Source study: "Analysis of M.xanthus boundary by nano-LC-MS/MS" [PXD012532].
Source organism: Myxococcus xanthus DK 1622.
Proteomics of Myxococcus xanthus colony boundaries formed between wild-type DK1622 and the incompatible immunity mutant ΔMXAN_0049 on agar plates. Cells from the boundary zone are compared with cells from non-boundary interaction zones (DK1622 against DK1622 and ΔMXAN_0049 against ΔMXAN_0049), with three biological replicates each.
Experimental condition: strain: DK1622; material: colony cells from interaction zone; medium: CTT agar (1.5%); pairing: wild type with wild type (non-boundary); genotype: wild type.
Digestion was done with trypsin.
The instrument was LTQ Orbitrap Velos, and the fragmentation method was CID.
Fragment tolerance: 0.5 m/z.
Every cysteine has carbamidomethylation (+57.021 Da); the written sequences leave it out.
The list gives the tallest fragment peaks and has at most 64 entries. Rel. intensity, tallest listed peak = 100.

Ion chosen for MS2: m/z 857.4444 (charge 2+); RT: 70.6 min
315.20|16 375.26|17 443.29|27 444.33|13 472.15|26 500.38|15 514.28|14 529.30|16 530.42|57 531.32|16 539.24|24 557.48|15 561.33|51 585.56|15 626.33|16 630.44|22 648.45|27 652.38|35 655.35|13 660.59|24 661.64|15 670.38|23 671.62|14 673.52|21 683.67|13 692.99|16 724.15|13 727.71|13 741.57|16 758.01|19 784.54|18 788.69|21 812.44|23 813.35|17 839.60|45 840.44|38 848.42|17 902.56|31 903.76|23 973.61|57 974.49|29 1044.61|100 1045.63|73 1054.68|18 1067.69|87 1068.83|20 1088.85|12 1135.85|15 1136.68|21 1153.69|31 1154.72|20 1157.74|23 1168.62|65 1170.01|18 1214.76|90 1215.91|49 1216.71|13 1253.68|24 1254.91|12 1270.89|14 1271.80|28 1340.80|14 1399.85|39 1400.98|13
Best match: EAEGIGIAANQVGESLR
Match confidence: very strong
Could also be: none found
Elemental formula: C71H120N22O27 | Species: Myxococcus xanthus | Observed mass: 1712.874 Da | Order not shown by the fragments: E1-E3, G4-I5, N10-Q11, G13-E14, S15-R17
Ion assignments: 375.26 y3, 500.38 b5, 529.30 a6, 539.24 b6-H2O, 557.48 b6, 561.33 y5, 652.38 b7-H2O, 660.59 y6, 670.38 b7, 692.99 y14^2, 741.57 b8, 812.44 b9, 848.42 precursor-H2O^2, 902.56 y8, 973.61 y9, 974.49 y9 13C, 1044.61 y10, 1045.63 y10 13C, 1054.68 b11, 1136.68 b12-NH3, 1153.69 b12, 1154.72 b12 13C, 1157.74 y11, 1214.76 y12, 1215.91 y12 13C